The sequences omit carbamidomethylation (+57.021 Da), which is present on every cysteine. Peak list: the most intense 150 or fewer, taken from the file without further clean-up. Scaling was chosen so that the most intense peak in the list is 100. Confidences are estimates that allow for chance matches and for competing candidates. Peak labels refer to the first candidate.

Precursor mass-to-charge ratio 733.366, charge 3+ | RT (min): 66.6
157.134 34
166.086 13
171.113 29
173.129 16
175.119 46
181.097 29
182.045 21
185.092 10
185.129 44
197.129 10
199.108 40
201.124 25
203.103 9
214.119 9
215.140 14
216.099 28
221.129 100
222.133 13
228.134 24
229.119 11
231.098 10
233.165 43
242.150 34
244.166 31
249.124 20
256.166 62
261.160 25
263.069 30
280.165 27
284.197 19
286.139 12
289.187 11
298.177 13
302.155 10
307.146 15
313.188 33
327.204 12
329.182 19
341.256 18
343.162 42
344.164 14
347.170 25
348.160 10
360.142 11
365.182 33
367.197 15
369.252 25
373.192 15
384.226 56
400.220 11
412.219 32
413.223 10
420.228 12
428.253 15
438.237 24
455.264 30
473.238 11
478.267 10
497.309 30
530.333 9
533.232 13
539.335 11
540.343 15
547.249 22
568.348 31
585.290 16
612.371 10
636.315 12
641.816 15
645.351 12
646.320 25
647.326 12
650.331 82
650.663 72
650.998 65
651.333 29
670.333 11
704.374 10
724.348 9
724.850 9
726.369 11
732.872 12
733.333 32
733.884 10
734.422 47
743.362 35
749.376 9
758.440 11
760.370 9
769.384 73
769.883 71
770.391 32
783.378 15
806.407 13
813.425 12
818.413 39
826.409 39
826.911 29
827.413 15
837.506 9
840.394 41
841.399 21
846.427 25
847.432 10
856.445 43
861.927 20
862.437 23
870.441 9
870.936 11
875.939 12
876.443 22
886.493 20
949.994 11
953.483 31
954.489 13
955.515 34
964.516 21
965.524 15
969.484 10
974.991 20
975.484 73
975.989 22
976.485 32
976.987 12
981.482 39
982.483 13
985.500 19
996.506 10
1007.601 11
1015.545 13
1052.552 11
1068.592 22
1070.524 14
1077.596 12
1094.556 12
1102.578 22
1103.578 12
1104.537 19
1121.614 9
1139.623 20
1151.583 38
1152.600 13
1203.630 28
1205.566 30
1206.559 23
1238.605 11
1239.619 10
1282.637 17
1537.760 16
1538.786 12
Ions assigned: 175.12: y1+, 221.13: a2+, 222.13: a2+ isotope, 249.12: b2+, 280.17: int(PTV-H2O), 286.14: int(GEV), 298.18: int(PTV), 347.17: y3+, 412.22: int(PTVN), 413.22: int(PTVN) isotope, 547.25: y5+, 585.29: int(PTTGEV), 646.32: y6+, 647.33: y6+ isotope, 650.33: y19+++, 650.66: y19+++ isotope, 651.00: y19+++ 2nd isotope, 651.33: y19+++ 3rd isotope, 670.33: y13++, 760.37: y15-H2O++, 769.38: y15++, 769.88: y15++ isotope, 770.39: y15++ 2nd isotope, 783.38: y7+, 826.41: y16++, 826.91: y16++ isotope, 827.41: y16++ 2nd isotope, 840.39: y8+, 841.40: y8+ isotope, 875.94: y17++, 876.44: y17++ isotope, 953.48: y9+, 954.49: y9+ isotope, 974.99: y19++, 975.48: y19++ isotope, 975.99: y19++ 2nd isotope, 976.49: y19++ 3rd isotope, 1052.55: y10+, 1238.61: y12+, 1537.76: y15+
Suggested sequence: TFPTVNPTTGEVIGHVAEGDR with an M+1 precursor (moderate, 65%); alternatively TFPTVN(deam)PTTGEVIGHVAEGDR (very low, 5%); alternatively another sequence or form (very low, 30%)
The 1 Da shift has two readings: isotope or deamidation.
Precursor neutral mass: 2197.076 Da (M+1 peak)

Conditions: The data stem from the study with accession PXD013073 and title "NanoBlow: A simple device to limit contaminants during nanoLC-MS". The specimen is from Mus musculus. Whole mouse brain lysed in SDC, reduced/alkylated, trypsin digested, HLB-SPE cleanup; Easy-nLC 1000 with 7 cm C18-AQ column, 12 or 120 min gradients, Q Exactive positive mode, top-15 DDA HCD. Recorded for this sample: material: brain tryptic digest; dose: 100 ng peptide injected. The enzyme used for digestion was trypsin. MS2 spectra: HCD, acquired on Q Exactive.